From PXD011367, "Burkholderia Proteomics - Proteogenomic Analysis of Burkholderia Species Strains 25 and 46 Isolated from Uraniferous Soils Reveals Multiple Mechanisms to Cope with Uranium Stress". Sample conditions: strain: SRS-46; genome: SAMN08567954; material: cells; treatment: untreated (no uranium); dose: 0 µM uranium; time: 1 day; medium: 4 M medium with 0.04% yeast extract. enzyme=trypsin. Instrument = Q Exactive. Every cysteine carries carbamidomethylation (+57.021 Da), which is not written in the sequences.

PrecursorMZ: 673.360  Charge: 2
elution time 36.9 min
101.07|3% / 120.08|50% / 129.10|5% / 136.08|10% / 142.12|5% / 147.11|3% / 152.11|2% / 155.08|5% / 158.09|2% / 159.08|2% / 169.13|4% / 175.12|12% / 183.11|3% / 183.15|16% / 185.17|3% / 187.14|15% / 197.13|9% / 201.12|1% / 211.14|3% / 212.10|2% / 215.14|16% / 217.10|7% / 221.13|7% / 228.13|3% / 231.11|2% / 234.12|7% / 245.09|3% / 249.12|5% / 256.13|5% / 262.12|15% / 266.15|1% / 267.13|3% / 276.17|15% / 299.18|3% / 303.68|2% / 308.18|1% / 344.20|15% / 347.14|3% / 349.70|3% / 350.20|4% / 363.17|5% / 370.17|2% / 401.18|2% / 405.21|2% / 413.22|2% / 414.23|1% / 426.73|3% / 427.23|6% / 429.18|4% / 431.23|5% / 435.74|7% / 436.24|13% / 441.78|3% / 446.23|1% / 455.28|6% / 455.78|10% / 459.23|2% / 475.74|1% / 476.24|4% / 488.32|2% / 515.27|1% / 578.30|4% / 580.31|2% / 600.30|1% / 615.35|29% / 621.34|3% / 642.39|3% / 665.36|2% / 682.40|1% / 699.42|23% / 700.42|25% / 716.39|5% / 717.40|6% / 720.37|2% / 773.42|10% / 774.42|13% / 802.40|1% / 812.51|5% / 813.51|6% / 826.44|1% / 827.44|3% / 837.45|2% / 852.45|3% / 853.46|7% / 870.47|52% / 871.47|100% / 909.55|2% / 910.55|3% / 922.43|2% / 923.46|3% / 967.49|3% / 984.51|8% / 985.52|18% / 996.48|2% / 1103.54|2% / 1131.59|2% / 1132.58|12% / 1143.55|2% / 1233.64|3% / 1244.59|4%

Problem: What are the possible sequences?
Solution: LTFNPGTPIETR
Estimated probability: 99%

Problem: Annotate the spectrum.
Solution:
| m/z | ion |
|---|---|
| 870.47 | y_8 |
| 120.08 | immonium F |
| 615.35 | y_5 |
| 215.14 | b_2 |
| 187.14 | a_2 |
| 276.17 | y_2 |
| 344.20 | b_3-H2O |
| 175.12 | y_1 |
| 773.42 | y_7 |
| 197.13 | b_2-H2O |
| 984.51 | y_9 |
| 435.74 | y_8²⁺ |
| 363.17 | int TFN |
| 256.13 | int PGT |
| 716.39 | y_6 |
| 349.70 | y_6-H2O²⁺ |
| 967.49 | y_9-NH3 |
| 426.73 | y_8-H2O²⁺ |
| 852.45 | y_8-H2O |
| 1131.59 | y_10 |
| 370.17 | int NPGT |
| 405.21 | y_3 |
| 158.09 | y_1-NH3 |

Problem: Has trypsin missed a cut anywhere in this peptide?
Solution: Zero missed sites.

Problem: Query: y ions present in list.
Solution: y1, y2, y3, y5, y6, y7, y8, y9 and y10.

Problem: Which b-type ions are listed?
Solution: b2.